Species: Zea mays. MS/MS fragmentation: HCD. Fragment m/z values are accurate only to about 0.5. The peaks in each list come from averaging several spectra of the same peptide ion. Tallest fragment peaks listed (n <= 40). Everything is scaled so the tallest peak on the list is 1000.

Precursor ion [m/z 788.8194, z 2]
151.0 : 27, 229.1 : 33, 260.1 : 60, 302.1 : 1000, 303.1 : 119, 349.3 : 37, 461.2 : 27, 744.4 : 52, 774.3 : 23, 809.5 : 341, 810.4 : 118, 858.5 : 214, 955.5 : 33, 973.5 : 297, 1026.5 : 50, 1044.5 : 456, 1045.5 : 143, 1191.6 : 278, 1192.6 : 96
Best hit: AS(ph)FFADDGADDLPR [probable, 90%]
Elemental formula: C65H94N17O27P
Calculated mass: 1575.6243 Da
Matched intensity: 48%
Backbone bonds with an ion: 4 of 13
Residues the ladder does not order: A1-F3, D7-R14
Ion assignments:
858.5  y8
973.5  y9
1044.5  y10
1191.6  y11
955.5  y9-H2O
1026.5  y10-H2O
744.4  y13-H2O 2+
1045.5  y10 isotope
1192.6  y11 isotope